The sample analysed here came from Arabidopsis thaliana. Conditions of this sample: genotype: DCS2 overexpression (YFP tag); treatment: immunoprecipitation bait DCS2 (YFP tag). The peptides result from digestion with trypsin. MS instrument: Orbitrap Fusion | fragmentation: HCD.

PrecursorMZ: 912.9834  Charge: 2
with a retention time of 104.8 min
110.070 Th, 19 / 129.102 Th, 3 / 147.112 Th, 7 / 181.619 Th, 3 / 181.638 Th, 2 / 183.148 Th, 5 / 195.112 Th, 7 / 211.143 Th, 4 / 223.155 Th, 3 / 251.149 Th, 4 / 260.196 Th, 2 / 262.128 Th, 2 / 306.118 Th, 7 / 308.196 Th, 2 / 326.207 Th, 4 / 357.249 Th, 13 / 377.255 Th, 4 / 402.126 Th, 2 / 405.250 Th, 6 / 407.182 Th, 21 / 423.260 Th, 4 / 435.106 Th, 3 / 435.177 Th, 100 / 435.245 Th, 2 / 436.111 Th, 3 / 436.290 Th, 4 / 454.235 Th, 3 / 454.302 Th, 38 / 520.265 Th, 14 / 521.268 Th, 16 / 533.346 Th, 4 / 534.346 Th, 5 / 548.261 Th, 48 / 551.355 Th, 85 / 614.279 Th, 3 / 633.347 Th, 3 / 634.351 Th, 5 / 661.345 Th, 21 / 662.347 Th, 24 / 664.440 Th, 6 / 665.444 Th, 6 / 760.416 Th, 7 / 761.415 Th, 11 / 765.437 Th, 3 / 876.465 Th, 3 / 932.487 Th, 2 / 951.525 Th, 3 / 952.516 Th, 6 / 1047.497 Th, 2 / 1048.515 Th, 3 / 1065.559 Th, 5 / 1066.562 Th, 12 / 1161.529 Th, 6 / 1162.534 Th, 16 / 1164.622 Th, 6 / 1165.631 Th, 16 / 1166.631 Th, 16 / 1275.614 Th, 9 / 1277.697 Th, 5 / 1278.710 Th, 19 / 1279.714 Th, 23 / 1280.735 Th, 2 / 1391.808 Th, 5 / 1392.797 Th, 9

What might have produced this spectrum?
(-17.03)-QWHIIVNGDDIPPPIK
Probability: 99%
Other contenders: n/a

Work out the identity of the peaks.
{"147.112": "y1", "260.196": "y2", "357.249": "y3", "454.302": "y4", "551.355": "y5", "664.440": "y6", "1065.559": "y10", "1164.622": "y11", "1277.697": "y12", "435.177": "b3", "548.261": "b4", "661.345": "b5", "760.416": "b6", "1161.529": "b10", "129.102": "y1-H2O", "436.290": "y4-H2O", "407.182": "a3", "520.265": "a4", "633.347": "a5", "183.148": "int IP-CO", "195.112": "int PP", "211.143": "int IP", "223.155": "int HI-CO", "251.149": "int HI", "308.196": "int IPP", "402.126": "int NGDD", "405.250": "int IPPP", "110.070": "immonium H"}

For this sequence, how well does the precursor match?
A theoretical m/z of 912.9858 puts the error at -2.6 ppm.

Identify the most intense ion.
That's b3 at m/z 435.177, in other words the first 3 residues (QWH), charge 1+.